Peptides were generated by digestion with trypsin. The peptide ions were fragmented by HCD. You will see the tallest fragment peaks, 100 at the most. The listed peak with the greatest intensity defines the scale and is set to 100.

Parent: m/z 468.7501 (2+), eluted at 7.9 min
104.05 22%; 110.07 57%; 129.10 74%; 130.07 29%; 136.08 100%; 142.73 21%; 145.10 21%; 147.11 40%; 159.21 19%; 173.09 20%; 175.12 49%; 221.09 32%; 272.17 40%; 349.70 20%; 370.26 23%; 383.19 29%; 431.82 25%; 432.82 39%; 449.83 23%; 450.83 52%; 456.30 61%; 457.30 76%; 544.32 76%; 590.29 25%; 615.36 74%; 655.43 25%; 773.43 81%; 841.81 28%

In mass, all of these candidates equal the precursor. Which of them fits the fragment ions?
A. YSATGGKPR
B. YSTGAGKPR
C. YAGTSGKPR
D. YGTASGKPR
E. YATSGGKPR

Which one? D, YGTASGKPR. Count of matched b and y ions: 5 for A, 4 for B, 5 for C, 7 for D and 4 for E.

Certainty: secure
Peak assignments: Y immonium 136.08 | y1 175.12 | b2 221.09 | y2 272.17 | y7-H2O^2+ 349.70 | y4 457.30 | y5 544.32 | y6 615.36 | y8 773.43